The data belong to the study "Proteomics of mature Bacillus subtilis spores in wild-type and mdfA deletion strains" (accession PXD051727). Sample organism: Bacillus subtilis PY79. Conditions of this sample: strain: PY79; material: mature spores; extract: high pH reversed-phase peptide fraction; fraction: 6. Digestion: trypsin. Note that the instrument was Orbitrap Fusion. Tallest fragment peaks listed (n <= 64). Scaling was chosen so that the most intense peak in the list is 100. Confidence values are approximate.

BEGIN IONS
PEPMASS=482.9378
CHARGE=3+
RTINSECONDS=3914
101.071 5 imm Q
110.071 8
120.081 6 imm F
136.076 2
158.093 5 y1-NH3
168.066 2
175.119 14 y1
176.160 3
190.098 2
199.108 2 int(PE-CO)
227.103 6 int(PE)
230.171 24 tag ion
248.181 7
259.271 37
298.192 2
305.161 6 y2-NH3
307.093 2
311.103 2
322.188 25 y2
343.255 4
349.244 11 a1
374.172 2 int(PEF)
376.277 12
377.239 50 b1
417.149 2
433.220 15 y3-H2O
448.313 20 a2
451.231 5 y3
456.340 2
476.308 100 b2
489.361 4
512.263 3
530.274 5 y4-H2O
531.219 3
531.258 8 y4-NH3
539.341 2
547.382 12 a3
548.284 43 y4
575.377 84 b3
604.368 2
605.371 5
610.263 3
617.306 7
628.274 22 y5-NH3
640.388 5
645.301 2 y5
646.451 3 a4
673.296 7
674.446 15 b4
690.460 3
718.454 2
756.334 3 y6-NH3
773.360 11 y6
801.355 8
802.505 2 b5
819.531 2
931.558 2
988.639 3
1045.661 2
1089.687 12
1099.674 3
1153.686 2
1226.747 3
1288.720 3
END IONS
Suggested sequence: [TMT6plex]-FVVVQN[Ammonia-loss]PEFR
Reliability: high, 90%
Alternatives: none close
Formula: C66[13C]4H104N15[15N]O17; Precursor mass error: +3.2 ppm; Share of listed intensity explained: 74%; Bonds covered: 9 of 9; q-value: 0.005; Taxon: Bacillus subtilis; Residues whose order the peaks leave open: none